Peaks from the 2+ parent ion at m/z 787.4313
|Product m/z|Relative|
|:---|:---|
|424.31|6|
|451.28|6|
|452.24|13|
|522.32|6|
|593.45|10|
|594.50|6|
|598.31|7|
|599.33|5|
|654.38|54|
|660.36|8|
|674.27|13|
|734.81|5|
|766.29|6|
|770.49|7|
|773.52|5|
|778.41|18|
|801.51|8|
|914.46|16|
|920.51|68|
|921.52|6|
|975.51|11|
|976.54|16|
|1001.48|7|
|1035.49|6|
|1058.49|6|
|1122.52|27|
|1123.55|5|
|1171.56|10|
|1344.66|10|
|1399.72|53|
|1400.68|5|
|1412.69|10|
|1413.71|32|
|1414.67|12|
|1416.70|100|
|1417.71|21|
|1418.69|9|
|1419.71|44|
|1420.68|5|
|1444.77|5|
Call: [+304.2071]-FSDFISGLLDR
Est. probability: 0.99
Formula: C66[13C]7H113N15[15N]2O21
Precursor mass error: +0.5 ppm
Share of listed intensity explained: 48%
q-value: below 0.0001
From protein: Hydrolase, putative (KY5_6755c, A0A291QJZ1)
Location: 88-98
Neutral mass: 1572.848 Da
Ion assignments:
* 424.31 = a1
* 452.24 = b1
* 522.32 = b2-NH3
* 654.38 = b3
* 660.36 = y6
* 778.41 = prec-H2O(2+)
* 801.51 = b4
* 914.46 = b5
* 920.51 = y8
* 921.52 = y8+i
* 1001.48 = b6
* 1035.49 = y9
* 1058.49 = b7
* 1122.52 = y10
* 1123.55 = y10+i
* 1171.56 = b8
* 1399.72 = b10
* 1400.68 = b10+i

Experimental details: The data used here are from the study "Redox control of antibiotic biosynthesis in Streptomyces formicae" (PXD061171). This sample is of Streptomyces formicae origin. The sample: material: whole-cell biomass; medium: SFM agar; time: 5 days growth. Protease used: trypsin. Which instrument and fragmentation? Orbitrap Eclipse and CID. Low-resolution MS/MS; allow 0.5 m/z on fragment masses.